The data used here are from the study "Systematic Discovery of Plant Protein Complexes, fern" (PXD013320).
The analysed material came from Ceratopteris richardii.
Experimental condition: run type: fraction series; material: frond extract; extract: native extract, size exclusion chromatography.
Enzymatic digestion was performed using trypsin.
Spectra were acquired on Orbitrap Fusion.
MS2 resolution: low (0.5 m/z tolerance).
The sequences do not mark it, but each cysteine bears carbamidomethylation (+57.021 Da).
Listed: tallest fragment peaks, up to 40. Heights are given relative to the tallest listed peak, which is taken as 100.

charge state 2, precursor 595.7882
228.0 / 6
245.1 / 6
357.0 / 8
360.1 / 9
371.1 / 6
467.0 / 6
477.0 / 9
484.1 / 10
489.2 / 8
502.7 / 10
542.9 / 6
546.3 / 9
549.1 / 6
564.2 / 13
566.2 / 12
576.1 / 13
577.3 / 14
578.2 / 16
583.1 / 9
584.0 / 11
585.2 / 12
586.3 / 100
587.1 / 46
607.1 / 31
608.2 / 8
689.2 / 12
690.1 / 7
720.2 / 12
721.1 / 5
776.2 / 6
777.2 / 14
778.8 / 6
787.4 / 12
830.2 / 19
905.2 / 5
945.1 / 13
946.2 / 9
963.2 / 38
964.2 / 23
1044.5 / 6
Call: VQGWETEDVK [very high]
Chemical formula: C52H79N13O19 | Monoisotopic mass: 1189.5615 Da | Explained intensity: 43% | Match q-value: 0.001 | Protein's organism: Ceratopteris richardii | Measured neutral mass: 1189.562 Da
Labelled peaks: 546.3 = y9++, 583.1 = b5-NH3, 586.3 = parent-H2O++, 720.2 = y6, 721.1 = y6 13C, 830.2 = b7, 945.1 = b8, 946.2 = b8 13C, 963.2 = y8, 964.2 = y8 13C, 1044.5 = b9